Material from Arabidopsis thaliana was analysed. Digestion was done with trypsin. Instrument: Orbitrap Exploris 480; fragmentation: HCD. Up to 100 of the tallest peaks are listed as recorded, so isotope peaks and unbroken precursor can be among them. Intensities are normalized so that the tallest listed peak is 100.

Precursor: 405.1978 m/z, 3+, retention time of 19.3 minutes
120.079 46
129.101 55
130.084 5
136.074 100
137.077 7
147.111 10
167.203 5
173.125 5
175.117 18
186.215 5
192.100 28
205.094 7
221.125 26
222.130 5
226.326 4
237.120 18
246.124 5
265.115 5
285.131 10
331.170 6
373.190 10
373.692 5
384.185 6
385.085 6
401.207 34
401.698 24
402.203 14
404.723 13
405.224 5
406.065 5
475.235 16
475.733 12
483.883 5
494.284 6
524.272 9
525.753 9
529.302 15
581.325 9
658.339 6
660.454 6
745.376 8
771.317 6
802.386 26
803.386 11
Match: YTFGSEKPER
ID confidence: confident, 99%
Theoretical neutral mass: 1212.5775 Da
Precursor mass error: -4.9 ppm
Share of listed intensity explained: 67%
Cleavages seen: 8 of 9
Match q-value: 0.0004
Ions assigned: 120.079 is imm(F); 136.074 is imm(Y); 137.077 is imm(Y)+i; 175.117 is y1; 192.100 is y3-H2O^2; 205.094 is internal FG; 237.120 is a2; 265.115 is b2; 373.190 is y6^2; 373.692 is y6^2+i; 384.185 is a3; 401.207 is y3; 401.698 is y7^2; 402.203 is y7^2+i; 475.235 is y8^2; 475.733 is y8^2+i; 525.753 is y9^2; 529.302 is y4; 658.339 is y5; 745.376 is y6; 802.386 is y7; 803.386 is y7+i